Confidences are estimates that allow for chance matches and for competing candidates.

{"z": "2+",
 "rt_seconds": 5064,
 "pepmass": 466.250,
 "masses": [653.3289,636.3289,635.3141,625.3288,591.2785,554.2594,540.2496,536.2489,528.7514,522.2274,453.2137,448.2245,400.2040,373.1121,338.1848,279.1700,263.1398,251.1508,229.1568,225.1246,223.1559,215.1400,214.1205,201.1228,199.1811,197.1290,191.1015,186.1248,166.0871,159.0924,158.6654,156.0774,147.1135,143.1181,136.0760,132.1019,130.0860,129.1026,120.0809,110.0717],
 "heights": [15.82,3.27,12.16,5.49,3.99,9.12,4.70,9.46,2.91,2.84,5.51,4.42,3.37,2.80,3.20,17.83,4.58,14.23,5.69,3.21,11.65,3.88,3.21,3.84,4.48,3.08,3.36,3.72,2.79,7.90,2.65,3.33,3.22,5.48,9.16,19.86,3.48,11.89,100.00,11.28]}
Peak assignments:
mz,ion
132.1019,y(1)
279.1700,y(2)
251.1508,b(2)
338.1848,b(3)
453.2137,b(4)
554.2594,b(5)
653.3289,b(6)
536.2489,b(5)-18
635.3141,b(6)-18
223.1559,a(2)
625.3288,a(6)
201.1228,int(IS)
110.0717,imm(H)
120.0809,imm(F)
Possible sequences:
1. HISDTVFL: 0.99
Molecular formula: C43H66N10O13; Calculated monoisotopic mass: 930.4811 Da; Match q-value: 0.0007; Peptide ends: one end was not made by the enzyme; Order taken from the database: H1-I2

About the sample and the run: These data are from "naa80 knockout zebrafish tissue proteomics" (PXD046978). Sample organism: Danio rerio. The sample: material: gut; genotype: wild type. The digest was prepared with trypsin. The measurements used Orbitrap Exploris 480 as the mass spectrometer and HCD for fragmentation.